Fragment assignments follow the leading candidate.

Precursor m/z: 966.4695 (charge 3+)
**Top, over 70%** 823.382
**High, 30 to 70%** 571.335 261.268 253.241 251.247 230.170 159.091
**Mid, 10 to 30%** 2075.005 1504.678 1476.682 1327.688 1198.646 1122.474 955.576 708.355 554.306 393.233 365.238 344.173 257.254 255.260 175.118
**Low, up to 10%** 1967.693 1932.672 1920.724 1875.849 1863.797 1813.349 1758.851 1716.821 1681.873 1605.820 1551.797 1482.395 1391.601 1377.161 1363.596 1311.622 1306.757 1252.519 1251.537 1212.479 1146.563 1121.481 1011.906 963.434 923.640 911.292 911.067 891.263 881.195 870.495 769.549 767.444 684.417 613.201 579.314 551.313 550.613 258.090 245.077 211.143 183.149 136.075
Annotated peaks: y1 +R (175.118), y4 +PLW (571.335), y5 +L (684.417), y8 +GTL (955.576), y10 +NE (1198.646), y11 +E (1327.688), y17 (2075.005), b1 +(tmt)-Y (393.233), b2 +W (579.314), b3 +E (708.355), b4 +D (823.382), b7 +PSD (1122.474), b8 +E (1251.537), y2-NH3 (344.173), y4-NH3 (554.306), y14-NH3 (1758.851), a1 (365.238), a2 (551.313), int LP-CO (183.149), int LP (211.143), int ED (245.077), Y immonium (136.075), W immonium (159.091), intact tag (230.170)
What it could be:
  (tmt)-YWEDPSDEYRENEGTLLPLWR	99%
Mods: a TMT 6/10/11-plex tag on the N-terminus | Formula: C129[13C]4H190N31[15N]O41 | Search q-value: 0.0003 | From protein: Dynein intermediate chain 1, axonemal (MGAL_10B006669, A0A8B6GJK9) | Protein positions: 300-320 | Taxon: Mytilus galloprovincialis | Order not fixed by the main ion series: P5-D7, Y9-R10, N12-E13, G14-L16, P18-W20

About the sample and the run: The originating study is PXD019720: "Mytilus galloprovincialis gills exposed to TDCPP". The specimen is from Mytilus galloprovincialis. Experimental condition: run type: fraction series; material: gills; mixed conditions: control, solvent control (acetone) and TDCPP 10 µg/L at 7 and 28 days; extract: high pH reversed-phase peptide fraction; fraction: fraction 4. Cleaved with trypsin. Instrument used: LTQ Orbitrap Elite.